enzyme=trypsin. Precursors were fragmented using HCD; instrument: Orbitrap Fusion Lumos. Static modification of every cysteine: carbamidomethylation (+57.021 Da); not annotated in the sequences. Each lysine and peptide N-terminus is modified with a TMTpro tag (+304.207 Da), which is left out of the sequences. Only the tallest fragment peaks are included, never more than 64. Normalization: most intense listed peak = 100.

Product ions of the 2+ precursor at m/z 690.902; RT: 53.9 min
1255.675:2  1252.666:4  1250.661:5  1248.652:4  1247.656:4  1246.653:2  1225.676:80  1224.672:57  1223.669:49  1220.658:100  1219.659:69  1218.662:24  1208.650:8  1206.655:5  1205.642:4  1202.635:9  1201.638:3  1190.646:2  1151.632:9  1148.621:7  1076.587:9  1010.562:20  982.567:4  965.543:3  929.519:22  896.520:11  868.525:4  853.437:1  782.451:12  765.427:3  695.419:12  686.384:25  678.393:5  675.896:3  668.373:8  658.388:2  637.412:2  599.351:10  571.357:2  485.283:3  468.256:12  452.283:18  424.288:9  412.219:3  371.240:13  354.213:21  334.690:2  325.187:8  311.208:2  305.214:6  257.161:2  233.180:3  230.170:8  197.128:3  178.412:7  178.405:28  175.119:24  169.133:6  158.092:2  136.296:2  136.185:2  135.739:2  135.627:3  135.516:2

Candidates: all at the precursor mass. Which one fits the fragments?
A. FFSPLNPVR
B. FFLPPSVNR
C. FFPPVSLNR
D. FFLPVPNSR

FFSPLNPVR (A). Tally of matched b and y ions: 11 for A, 5 for B, 5 for C and 5 for D.

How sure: almost certain
Fragment annotation:
  158.092 y1-NH3
  175.119 y1
  257.161 y2-NH3
  305.214 cleaved tag
  325.187 internal PLN
  354.213 y3-NH3
  371.240 y3
  412.219 internal SPLN
  424.288 a1
  452.283 b1
  468.256 y4-NH3
  485.283 y4
  571.357 a2
  599.351 b2
  658.388 a3
  668.373 b3-H2O
  678.393 y6-NH3
  686.384 b3
  695.419 y6
  765.427 b4-H2O
  782.451 y7
  868.525 a5
  896.520 b5
  929.519 y8
  982.567 a6
  1010.562 b6